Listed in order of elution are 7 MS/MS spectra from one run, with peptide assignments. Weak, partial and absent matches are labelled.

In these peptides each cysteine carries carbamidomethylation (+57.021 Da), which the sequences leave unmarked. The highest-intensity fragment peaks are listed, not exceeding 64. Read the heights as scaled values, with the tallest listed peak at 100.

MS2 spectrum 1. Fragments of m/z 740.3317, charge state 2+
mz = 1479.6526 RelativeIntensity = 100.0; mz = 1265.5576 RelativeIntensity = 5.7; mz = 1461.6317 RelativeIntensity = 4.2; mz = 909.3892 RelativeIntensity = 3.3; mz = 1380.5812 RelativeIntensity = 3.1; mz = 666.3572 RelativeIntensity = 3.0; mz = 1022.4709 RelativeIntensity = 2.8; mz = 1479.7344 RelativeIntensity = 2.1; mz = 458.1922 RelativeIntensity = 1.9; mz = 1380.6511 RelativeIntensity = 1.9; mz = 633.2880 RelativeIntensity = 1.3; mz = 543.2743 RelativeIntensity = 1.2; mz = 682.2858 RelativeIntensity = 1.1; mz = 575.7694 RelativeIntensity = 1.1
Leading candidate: VDDQIY(+79.97)SEFRK
Match confidence: 0.99
Formula: C62H95N16O24P
Assignments: 458.1922 (b4+); 575.7694 (y8++); 633.2880 (y9++); 666.3572 (y5+); 682.2858 (y10-NH3++); 909.3892 (y6+); 1022.4709 (y7+); 1265.5576 (y9+); 1380.5812 (y10+); 1479.6526 (p+)

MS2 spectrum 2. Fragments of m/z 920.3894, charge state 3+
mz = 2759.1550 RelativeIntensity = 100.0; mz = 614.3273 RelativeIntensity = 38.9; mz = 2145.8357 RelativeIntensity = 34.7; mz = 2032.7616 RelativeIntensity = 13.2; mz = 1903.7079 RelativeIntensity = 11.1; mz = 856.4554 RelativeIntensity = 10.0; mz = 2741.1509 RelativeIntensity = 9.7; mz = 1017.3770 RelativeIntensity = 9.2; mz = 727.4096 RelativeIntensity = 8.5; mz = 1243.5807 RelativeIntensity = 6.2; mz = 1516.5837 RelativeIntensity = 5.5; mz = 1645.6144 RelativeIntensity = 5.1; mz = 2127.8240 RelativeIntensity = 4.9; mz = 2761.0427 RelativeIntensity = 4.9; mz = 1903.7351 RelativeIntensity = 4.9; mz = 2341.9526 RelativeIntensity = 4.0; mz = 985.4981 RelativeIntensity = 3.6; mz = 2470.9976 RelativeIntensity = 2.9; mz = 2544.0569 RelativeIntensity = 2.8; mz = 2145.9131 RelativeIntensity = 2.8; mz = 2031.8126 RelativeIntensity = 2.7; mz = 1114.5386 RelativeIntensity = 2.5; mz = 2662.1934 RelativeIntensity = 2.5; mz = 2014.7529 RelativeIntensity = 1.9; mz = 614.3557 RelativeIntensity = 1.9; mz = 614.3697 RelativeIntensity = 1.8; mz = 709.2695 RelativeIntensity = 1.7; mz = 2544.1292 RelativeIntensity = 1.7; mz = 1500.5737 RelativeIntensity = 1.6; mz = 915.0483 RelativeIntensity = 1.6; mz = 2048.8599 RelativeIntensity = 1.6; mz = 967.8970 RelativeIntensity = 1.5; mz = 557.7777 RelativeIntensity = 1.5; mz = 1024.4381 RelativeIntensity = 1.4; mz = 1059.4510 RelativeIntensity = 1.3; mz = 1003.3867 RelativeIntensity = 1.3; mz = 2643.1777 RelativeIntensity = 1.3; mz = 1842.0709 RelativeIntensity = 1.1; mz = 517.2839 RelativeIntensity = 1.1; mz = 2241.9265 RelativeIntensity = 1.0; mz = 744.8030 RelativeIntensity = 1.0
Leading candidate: S(+79.97)QTTTERDSDTDVEEEELPVENR
Match confidence: 0.40
Other possibilities: SQTTTERDS(+79.97)DTDVEEEELPVENR, probability 0.15; SQTT(+79.97)TERDSDTDVEEEELPVENR, probability 0.10; SQT(+79.97)TTERDSDTDVEEEELPVENR, probability 0.10
Assignments, taking the likeliest candidate: 557.7777 (y9++); 614.3273 (y5+); 727.4096 (y6+); 856.4554 (y7+); 967.8970 (b17-H3PO4++); 985.4981 (y8+); 1024.4381 (b18-H3PO4++); 1114.5386 (y9+); 1243.5807 (y10+); 1516.5837 (b13+); 1645.6144 (b14+); 1903.7079 (b16+); 2014.7529 (b17-H2O+); 2032.7616 (b17+); 2127.8240 (b18-H2O+); 2145.8357 (b18+); 2341.9526 (b20+); 2470.9976 (b21+); 2759.1550 (p+)

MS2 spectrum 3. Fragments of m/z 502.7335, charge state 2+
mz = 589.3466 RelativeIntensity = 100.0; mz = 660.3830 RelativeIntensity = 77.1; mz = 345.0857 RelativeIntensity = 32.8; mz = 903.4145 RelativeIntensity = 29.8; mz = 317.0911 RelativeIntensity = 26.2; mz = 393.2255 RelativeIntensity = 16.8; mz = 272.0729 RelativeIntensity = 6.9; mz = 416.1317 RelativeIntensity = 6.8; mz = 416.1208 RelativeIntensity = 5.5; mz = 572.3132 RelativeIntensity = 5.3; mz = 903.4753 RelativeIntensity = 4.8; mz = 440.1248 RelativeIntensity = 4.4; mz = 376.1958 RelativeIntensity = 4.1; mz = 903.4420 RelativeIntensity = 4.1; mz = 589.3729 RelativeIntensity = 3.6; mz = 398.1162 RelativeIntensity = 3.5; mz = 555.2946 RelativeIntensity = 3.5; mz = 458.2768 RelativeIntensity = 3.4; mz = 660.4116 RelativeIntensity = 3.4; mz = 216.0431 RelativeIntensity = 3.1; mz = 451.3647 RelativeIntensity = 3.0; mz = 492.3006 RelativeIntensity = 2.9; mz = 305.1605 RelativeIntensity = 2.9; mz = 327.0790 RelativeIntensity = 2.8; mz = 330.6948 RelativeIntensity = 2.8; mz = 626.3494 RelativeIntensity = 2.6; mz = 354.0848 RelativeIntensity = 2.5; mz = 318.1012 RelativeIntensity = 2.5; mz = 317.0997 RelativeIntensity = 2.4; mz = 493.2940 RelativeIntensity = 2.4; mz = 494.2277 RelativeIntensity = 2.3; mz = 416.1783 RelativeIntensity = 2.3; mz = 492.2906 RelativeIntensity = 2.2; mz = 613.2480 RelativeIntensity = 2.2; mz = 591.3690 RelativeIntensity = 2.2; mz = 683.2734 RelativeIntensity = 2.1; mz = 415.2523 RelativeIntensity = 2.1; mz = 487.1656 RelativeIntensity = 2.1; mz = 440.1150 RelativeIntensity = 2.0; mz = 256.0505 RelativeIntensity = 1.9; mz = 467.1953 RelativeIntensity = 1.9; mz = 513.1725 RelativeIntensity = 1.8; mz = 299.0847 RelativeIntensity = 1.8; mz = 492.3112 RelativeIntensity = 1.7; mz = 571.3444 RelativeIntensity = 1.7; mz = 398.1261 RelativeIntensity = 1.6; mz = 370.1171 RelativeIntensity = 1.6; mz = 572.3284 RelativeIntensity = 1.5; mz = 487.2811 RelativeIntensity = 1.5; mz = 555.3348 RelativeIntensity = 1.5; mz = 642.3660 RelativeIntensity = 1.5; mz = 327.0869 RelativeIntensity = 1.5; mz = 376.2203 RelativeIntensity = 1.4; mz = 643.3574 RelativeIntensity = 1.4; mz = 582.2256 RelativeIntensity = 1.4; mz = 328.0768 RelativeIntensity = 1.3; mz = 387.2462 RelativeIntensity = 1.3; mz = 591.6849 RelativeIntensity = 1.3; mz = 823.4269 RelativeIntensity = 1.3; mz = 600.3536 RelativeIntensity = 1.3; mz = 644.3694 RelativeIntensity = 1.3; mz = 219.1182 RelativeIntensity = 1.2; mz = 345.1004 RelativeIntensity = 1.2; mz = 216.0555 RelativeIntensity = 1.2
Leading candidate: TY(+79.97)APVAFR
Match confidence: 0.99
Formula: C44H66N11O14P
Assignments: 216.0431 (imm(Y(ph))); 305.1605 (y2-NH3+); 317.0911 (a2+); 327.0790 (b2-H2O+); 330.6948 (y6++); 345.0857 (b2+); 376.1958 (y3-NH3+); 393.2255 (y3+); 398.1162 (b3-H2O+); 416.1208 (b3+); 492.2906 (y4+); 494.2277 (p-NH3++); 513.1725 (b4+); 572.3132 (y5-NH3+); 589.3466 (y5+); 643.3574 (y6-NH3+); 660.3830 (y6+); 683.2734 (b6+); 903.4145 (y7+)

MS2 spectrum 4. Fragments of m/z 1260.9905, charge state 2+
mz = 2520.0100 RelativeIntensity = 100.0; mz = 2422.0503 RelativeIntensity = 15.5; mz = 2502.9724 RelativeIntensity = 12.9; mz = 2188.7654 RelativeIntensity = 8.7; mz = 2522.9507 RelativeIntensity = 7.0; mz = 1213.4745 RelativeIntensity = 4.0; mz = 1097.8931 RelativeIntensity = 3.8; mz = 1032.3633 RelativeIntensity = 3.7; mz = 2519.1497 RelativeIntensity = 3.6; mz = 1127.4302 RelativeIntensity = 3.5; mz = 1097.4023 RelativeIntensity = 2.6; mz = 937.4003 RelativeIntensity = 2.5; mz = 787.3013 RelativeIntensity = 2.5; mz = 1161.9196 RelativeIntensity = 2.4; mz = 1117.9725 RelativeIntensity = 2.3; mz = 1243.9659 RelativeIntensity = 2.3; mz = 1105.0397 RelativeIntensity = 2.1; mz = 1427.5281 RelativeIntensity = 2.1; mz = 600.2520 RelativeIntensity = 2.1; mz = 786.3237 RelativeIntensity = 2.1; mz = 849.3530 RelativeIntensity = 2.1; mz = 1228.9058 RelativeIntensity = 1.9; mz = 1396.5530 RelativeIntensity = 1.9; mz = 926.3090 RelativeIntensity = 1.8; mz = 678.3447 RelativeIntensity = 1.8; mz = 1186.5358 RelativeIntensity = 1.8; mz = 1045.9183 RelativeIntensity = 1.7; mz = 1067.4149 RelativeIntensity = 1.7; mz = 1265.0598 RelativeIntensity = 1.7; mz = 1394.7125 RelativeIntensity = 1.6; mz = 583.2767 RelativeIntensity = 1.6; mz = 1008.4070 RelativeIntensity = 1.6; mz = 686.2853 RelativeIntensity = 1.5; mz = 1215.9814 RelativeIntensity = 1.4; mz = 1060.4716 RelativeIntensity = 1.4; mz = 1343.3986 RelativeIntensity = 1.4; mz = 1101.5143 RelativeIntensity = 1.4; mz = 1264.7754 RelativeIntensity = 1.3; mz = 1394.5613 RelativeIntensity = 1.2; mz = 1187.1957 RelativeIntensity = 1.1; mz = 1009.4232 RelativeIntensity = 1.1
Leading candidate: TVIEY(+79.97)YSASNGEPDEDAYDM(+15.99)R
Match confidence: 0.85
Formula: C103H150N25O45PS
Assignments: 600.2520 (y4+); 686.2853 (b5+); 786.3237 (y6+); 849.3530 (b6+); 1127.4302 (y9+); 1394.5613 (b12+); 1427.5281 (y12+)

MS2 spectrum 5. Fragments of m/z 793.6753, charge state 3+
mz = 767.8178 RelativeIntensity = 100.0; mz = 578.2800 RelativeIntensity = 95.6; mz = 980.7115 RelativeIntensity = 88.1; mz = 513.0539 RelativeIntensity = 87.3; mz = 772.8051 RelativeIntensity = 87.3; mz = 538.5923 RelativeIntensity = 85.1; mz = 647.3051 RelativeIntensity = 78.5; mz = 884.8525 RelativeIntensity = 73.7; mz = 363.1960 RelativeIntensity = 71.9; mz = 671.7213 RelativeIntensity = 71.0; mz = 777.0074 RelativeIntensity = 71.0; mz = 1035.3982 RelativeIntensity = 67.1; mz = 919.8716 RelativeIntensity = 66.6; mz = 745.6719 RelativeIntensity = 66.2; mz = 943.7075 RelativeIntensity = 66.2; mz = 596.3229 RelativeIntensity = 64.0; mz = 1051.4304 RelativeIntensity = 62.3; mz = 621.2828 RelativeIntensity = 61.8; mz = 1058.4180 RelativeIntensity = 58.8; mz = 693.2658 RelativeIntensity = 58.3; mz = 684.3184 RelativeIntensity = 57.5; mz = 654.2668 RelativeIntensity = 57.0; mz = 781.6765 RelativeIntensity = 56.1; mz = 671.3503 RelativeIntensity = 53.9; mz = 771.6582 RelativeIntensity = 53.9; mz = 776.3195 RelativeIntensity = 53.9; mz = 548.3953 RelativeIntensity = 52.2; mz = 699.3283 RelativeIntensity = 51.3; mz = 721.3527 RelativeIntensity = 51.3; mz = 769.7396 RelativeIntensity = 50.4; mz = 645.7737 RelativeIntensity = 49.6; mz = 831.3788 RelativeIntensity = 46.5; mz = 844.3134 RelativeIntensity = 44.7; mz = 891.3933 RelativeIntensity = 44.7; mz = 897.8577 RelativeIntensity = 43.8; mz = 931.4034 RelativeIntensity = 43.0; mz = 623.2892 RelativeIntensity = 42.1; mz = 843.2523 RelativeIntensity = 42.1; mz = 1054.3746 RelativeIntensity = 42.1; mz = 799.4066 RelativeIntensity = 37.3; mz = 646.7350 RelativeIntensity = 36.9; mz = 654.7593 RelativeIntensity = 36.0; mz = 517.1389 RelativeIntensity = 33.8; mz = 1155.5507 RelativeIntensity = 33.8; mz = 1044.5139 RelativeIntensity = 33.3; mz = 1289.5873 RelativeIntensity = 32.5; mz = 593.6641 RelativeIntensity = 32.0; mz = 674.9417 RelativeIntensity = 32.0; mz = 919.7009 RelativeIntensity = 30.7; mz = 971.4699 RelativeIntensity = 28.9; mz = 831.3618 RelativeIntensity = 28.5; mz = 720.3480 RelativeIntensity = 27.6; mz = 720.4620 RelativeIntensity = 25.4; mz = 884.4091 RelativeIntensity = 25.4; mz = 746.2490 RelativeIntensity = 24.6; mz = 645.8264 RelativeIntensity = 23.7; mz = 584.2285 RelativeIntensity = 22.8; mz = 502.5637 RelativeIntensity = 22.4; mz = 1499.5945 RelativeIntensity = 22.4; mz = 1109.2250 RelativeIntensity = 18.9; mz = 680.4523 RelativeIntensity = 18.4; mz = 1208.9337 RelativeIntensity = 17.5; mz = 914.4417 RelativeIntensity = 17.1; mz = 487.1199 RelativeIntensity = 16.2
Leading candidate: QITAQAWDGTTDY(+79.97)QVEETSR
Match confidence: 0.85
Formula: C97H148N27O41P
Assignments: 363.1960 (y3+); 621.2828 (y5+); 654.2668 (y10++); 720.3480 (y6+); 799.4066 (b7+); 831.3788 (y7-NH3+); 914.4417 (b8+); 971.4699 (b9+); 1155.5507 (b11-H2O+)

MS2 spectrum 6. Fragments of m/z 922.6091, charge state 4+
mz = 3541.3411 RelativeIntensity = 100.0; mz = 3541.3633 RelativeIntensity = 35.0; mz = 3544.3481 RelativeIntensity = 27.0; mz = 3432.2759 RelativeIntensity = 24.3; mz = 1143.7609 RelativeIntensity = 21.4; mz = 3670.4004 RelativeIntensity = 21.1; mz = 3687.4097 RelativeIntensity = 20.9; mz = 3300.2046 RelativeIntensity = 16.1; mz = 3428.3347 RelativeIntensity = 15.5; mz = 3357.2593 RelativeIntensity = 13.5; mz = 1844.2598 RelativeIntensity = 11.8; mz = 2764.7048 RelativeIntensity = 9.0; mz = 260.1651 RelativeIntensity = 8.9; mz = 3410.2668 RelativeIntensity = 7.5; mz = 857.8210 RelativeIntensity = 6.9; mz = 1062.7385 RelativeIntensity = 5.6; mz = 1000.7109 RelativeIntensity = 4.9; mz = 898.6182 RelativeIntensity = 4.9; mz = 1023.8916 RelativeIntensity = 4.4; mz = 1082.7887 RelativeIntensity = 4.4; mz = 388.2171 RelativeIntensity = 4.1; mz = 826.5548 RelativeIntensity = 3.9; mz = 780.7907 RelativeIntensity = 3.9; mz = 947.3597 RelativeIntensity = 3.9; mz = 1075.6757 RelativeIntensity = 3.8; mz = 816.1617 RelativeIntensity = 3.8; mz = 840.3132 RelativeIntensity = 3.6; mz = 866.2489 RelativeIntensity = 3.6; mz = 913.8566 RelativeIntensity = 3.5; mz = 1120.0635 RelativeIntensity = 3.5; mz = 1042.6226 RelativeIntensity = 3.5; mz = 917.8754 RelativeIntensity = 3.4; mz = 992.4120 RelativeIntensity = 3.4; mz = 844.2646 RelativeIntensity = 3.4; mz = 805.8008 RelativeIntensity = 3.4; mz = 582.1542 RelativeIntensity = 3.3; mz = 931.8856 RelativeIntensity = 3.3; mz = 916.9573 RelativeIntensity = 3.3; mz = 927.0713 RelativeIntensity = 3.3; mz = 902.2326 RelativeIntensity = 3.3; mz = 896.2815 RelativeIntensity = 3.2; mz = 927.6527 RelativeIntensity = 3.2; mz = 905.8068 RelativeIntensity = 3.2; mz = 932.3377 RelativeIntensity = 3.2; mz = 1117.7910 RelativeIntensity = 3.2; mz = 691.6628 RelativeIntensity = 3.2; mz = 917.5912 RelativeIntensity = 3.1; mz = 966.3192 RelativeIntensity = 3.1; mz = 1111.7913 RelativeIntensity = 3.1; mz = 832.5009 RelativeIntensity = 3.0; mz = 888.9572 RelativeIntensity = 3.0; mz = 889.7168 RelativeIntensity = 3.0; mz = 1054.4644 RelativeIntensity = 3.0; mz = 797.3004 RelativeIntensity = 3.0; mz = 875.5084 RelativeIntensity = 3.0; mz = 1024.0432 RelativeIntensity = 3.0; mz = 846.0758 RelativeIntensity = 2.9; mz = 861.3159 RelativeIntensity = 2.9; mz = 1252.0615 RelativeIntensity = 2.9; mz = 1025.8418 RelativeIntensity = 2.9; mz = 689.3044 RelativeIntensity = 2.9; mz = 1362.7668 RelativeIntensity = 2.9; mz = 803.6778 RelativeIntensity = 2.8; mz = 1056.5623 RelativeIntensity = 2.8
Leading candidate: T(+79.97)RDDGDEEGLLTHSEEELEHS(+79.97)QDTDADDGALQ
Match confidence: 0.15
Other possibilities: TRDDGDEEGLLTHS(+79.97)EEELEHS(+79.97)QDTDADDGALQ, probability 0.10; T(+79.97)RDDGDEEGLLTHSEEELEHSQDT(+79.97)DADDGALQ, probability 0.05; TRDDGDEEGLLT(+79.97)HSEEELEHS(+79.97)QDTDADDGALQ, probability 0.05
Assignments, taking the likeliest candidate: 260.1651 (y2+); 388.2171 (y4+); 689.3044 (y7+); 992.4120 (y18-H3PO4++); 1024.0432 (b26+++); 3300.2046 (b28+); 3357.2593 (b29+); 3410.2668 (b30-H2O+); 3541.3411 (b31+); 3687.4097 (p+)

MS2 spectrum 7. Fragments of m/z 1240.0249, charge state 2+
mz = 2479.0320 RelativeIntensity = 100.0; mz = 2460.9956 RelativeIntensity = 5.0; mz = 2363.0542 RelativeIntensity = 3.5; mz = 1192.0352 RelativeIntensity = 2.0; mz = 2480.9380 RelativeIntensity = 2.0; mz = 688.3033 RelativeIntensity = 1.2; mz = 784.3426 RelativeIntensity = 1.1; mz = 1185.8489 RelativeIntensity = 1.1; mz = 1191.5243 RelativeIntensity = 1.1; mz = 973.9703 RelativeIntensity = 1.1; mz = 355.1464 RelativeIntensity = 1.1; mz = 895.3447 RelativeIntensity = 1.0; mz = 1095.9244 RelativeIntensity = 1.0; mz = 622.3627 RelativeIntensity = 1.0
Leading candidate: VEQNSEPCAGSSSES(+79.97)DLQTVFK
Match confidence: 0.15
Other possibilities: VEQNSEPCAGSSS(+79.97)ESDLQTVFK, probability 0.15; VEQNSEPCAGSS(+79.97)SESDLQTVFK, probability 0.15; VEQNSEPCAGS(+79.97)SSESDLQTVFK, probability 0.15
Assignments, taking the likeliest candidate: 622.3627 (y5+); 784.3426 (b7+); 2479.0320 (p+)

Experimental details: The analysed material came from Homo sapiens. Recorded for this sample: strain: HEK293T; material: cell lysate; extract: TiO2 phosphopeptide enrichment. Digestion protease: trypsin.